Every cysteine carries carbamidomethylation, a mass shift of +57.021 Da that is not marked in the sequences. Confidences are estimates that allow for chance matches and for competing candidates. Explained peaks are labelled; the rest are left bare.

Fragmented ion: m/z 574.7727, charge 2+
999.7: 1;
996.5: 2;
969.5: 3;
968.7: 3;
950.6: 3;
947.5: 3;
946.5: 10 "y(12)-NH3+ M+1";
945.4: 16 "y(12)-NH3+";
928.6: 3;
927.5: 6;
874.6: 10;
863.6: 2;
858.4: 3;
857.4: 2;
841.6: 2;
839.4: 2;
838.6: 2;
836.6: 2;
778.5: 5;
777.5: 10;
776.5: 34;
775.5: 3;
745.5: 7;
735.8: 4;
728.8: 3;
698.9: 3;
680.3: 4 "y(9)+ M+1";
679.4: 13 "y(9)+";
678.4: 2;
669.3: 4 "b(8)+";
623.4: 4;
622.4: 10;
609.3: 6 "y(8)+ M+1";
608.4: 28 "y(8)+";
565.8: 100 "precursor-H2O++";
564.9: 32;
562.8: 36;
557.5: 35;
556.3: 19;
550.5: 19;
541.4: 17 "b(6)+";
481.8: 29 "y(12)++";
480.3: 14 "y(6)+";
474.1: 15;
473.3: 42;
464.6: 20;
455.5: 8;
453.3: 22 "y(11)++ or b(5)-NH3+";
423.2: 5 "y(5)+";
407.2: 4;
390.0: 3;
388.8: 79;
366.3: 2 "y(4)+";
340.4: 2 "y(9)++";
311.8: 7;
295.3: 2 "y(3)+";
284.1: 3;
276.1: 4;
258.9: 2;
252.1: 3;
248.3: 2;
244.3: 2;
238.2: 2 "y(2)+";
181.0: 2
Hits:
1. GEGPEAGAGGAGGR(+6), 0.99
PTMs: a heavy SILAC label on R14; Chemical formula: C38[13C]6H71N17O19; Monoisotopic mass: 1147.5313 Da; Share of listed intensity explained: 37%; Backbone bonds with an ion: 8 of 13; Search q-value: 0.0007; From protein: Isoform 2 of Extended synaptotagmin-2 (ESYT2, A0FGR8-2); Location: 54-67; Organism: Homo sapiens; Precursor neutral mass: 1147.531 Da

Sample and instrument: The biological source of the sample is Homo sapiens. The sample: strain: Flp-In T-REx 293; material: cells; time: 3 h induction. Protease for the digest: trypsin. Spectra were acquired on LTQ Orbitrap Elite. Fragment tolerance: 0.5 m/z.